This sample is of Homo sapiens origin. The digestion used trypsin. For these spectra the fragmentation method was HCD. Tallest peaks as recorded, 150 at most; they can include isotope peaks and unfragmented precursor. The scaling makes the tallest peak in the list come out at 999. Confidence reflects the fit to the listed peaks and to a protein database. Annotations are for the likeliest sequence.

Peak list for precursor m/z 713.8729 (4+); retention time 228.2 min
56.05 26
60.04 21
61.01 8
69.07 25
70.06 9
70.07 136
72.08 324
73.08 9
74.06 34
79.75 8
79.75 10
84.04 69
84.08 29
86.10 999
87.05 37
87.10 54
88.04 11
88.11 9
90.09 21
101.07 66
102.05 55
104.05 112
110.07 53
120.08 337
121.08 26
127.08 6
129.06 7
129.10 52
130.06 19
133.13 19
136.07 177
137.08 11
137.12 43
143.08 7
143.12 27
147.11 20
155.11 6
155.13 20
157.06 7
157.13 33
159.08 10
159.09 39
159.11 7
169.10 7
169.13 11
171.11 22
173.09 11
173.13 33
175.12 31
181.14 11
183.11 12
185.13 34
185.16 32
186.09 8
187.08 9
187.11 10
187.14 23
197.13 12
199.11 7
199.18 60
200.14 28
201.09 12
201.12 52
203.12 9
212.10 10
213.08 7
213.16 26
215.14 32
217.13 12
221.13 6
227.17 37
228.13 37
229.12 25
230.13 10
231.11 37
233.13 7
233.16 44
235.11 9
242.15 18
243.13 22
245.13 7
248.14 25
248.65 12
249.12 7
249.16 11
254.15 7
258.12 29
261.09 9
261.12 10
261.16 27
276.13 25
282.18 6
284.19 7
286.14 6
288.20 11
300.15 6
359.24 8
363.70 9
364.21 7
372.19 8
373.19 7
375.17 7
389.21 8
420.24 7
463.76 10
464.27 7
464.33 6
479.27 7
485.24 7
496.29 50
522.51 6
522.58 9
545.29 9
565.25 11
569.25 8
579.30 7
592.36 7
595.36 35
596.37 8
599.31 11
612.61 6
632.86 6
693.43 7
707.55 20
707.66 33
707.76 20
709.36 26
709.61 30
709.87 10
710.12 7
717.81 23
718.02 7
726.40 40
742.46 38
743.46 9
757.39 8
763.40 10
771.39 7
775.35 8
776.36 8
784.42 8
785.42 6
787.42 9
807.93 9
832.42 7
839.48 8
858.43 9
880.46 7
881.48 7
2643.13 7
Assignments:
175.12  y1+
288.20  y2+
359.24  y3+
496.29  y4+
248.65  y4++
595.36  y5+
726.40  y6+
363.70  y6++
839.48  y7+
420.24  y7++
463.76  y8++
545.29  y9++
276.13  b2+
389.21  b3+
479.27  y4-NH3+
258.12  b2-H2O+
372.19  b3-NH3+
485.24  b4-H2O+
599.31  b5-NH3+
101.07  a1+
248.14  a2+
709.36  parent-H2O++++
709.61  parent-NH3++++
143.12  internal GL-CO
157.13  internal AL-CO
159.08  internal TG
171.11  internal GL
173.13  internal SI-CO
183.11  internal SI-H2O
185.13  internal AL
200.14  internal IN-CO
201.12  internal SI
217.13  internal LM-CO
228.13  internal IN
233.13  internal LM[+15.9949]-CO
233.16  internal FI-CO
245.13  internal LM
261.12  internal LM[+15.9949]
261.16  internal FI
375.17  internal NLM[+15.9949]
60.04  imm(S)
70.07  imm(P)
72.08  imm(V)
74.06  imm(T)
84.04  imm(E-H2O)
84.08  imm(K-NH3)
86.10  imm(L/I)
87.05  imm(N)
102.05  imm(E)
104.05  imm(M)
110.07  imm(H)
120.08  imm(F)
136.07  imm(Y)
73.08  imm(V) 13C
87.10  imm(L/I) 13C
121.08  imm(F) 13C
137.08  imm(Y) 13C
364.21  y6++ 13C
596.37  y5+ 13C
709.87  parent-NH3++++ 13C
710.12  parent-NH3++++ 13C2
Top candidate: QFINLM[+15.9949]LPMKETGLMYSIMVHALR
Match probability: 45%
Not ruled out: QFINLMLPMKETGLM[+15.9949]YSIMVHALR 25%; QFINLMLPM[+15.9949]KETGLMYSIMVHALR 20%
Same sequence; the site is what is uncertain.
Protein: DNA-dependent protein kinase catalytic subunit (PRKDC, P78527)
Species: Homo sapiens